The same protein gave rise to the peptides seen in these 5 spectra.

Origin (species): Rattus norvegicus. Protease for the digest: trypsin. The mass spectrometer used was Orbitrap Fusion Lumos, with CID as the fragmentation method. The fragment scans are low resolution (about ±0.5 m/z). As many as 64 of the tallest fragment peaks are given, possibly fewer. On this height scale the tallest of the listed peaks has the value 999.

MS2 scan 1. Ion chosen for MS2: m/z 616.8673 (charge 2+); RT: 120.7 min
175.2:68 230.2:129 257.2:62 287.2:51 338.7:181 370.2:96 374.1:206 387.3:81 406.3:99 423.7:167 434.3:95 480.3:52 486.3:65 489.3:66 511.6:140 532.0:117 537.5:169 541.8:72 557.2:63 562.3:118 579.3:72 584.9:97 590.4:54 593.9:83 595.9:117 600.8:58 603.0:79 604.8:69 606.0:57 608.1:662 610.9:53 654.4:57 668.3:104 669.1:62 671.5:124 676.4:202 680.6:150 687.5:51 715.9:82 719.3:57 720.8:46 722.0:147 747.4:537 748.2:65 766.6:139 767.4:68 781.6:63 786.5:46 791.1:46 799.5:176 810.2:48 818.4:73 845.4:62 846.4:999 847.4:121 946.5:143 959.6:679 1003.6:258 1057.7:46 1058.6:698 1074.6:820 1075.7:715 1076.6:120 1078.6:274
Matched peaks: 175.2 [y1]; 257.2 [y2-NH3]; 287.2 [b1]; 370.2 [y3-NH3]; 387.3 [y3]; 406.3 [a2]; 434.3 [b2]; 486.3 [y4]; 557.2 [y5]; 562.3 [b3]; 608.1 [precursor-H2O 2+]; 654.4 [y6-NH3]; 671.5 [y6]; 676.4 [b4]; 747.4 [b5]; 748.2 [b5 iso1]; 799.5 [y7]; 846.4 [b6]; 847.4 [b6 iso1]; 946.5 [y8]; 959.6 [b7]; 1058.6 [b8]
Top hit: (tmt)-GFQNAVLVR
Conf.: 99%

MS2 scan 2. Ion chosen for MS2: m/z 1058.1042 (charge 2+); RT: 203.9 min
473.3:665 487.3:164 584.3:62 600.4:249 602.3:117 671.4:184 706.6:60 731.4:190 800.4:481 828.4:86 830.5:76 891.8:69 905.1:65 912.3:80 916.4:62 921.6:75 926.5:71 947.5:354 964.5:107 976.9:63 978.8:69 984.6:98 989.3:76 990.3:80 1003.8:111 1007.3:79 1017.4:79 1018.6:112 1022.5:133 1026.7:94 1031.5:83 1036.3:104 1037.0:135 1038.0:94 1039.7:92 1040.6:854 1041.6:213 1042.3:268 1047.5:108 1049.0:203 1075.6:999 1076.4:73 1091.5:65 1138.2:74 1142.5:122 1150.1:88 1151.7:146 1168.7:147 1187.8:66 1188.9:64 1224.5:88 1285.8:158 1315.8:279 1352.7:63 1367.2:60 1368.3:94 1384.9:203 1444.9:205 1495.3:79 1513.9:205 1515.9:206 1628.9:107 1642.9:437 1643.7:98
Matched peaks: 473.3 [y2]; 487.3 [b3]; 584.3 [y3-H2O]; 600.4 [b4]; 602.3 [y3]; 671.4 [b5]; 731.4 [y4]; 800.4 [b6]; 830.5 [y5]; 926.5 [y6-NH3]; 947.5 [b7]; 1022.5 [y7-H2O]; 1040.6 [y7]; 1041.6 [y7 iso1]; 1049.0 [precursor-H2O 2+]; 1075.6 [b8]; 1076.4 [b8 iso1]; 1151.7 [y8-NH3]; 1168.7 [y8]; 1285.8 [b10]; 1315.8 [y9]; 1384.9 [b11]; 1444.9 [y10]; 1513.9 [b12]; 1515.9 [y11]; 1628.9 [y12]; 1642.9 [b13]
Top hit: (tmt)-GTVLAEFQPLVEEPK(tmt)
Conf.: 99%

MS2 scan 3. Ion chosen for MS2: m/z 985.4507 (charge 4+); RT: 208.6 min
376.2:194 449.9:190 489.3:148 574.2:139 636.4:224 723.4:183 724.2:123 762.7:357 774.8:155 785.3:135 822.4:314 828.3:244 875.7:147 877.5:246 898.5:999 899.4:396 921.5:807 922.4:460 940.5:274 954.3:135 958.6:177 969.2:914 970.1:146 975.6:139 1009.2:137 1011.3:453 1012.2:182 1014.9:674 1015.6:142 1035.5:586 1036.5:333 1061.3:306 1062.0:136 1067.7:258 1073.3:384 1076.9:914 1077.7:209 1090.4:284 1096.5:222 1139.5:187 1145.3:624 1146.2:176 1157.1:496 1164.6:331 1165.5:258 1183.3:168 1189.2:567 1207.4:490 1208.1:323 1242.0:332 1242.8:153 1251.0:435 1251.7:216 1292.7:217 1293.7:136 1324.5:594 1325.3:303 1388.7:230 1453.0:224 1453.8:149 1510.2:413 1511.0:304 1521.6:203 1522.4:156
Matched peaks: 376.2 [y3]; 449.9 [b6 2+]; 489.3 [y4]; 574.2 [b3]; 636.4 [y5]; 723.4 [y6]; 762.7 [b11 2+]; 785.3 [b5]; 875.7 [b13 2+]; 898.5 [b6]; 899.4 [b6 iso1]; 921.5 [y8]; 922.4 [y8 iso1]; 975.6 [b15 2+]; 1011.3 [b16 2+]; 1014.9 [y26 3+]; 1035.5 [y9]; 1036.5 [y9 iso1]; 1067.7 [b17-H2O 2+]; 1076.9 [b17 2+]; 1090.4 [y28 3+]; 1164.6 [y10]; 1165.5 [y10 iso1]; 1207.4 [b19 2+]; 1251.0 [b20 2+]; 1292.7 [y11]; 1293.7 [y11 iso1]; 1324.5 [b21 2+]; 1453.0 [b23 2+]; 1521.6 [y26 2+]
Top hit: (tmt)-DDNPNLPPFQRPEAEAMC(cam)TSFQENPTSFLGHY
Conf.: 99%

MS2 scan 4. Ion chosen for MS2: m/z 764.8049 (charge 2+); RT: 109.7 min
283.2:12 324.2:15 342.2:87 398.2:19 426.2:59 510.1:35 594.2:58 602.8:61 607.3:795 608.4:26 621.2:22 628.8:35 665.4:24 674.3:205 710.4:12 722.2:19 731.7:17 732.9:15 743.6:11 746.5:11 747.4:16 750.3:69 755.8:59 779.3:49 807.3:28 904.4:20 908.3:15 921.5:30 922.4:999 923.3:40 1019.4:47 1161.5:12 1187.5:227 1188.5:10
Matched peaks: 342.2 [y2]; 510.1 [y4]; 607.3 [y5]; 608.4 [y5 iso1]; 621.2 [b3]; 750.3 [b4]; 755.8 [precursor-H2O 2+]; 779.3 [y7]; 807.3 [b5]; 904.4 [b6-H2O]; 922.4 [b6]; 923.3 [b6 iso1]; 1019.4 [b7]; 1187.5 [b9]; 1188.5 [b9 iso1]
Top hit: (tmt)-C(cam)C(cam)AEGDPPAC(cam)Y
Conf.: 99%

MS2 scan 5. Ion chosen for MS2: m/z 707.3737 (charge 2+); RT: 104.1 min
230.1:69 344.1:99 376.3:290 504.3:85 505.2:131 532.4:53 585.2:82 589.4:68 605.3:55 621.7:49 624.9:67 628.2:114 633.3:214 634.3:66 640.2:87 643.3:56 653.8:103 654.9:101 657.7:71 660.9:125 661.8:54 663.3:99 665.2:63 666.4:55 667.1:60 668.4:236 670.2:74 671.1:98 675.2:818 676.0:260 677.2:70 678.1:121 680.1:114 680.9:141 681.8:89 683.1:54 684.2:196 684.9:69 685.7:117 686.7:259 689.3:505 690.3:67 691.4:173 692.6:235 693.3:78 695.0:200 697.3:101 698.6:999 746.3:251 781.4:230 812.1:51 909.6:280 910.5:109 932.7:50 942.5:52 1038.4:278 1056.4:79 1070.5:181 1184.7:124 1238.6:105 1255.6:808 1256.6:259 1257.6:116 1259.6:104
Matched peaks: 344.1 [b1]; 376.3 [y1]; 504.3 [b2]; 505.2 [y2]; 605.3 [a3]; 633.3 [b3]; 634.3 [b3 iso1]; 668.4 [y3]; 698.6 [precursor-H2O 2+]; 746.3 [b4]; 781.4 [y4]; 909.6 [b5]; 910.5 [y5]; 1038.4 [b6]; 1070.5 [y6]
Top hit: (tmt)-NC(cam)ELYEK(tmt)
Conf.: 99%

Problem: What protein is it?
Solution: Albumin (Alb, P02770).

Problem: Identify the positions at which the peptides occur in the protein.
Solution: DDNPNLPPFQRPEAEAMCTSFQENPTSFLGHY (131-162), CCAEGDPPACY (384-394), GTVLAEFQPLVEEPK (395-409), NCELYEK (415-421), GFQNAVLVR (426-434).

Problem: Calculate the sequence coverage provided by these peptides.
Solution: Residues covered: 74; residues in the protein: 608; coverage: 12%.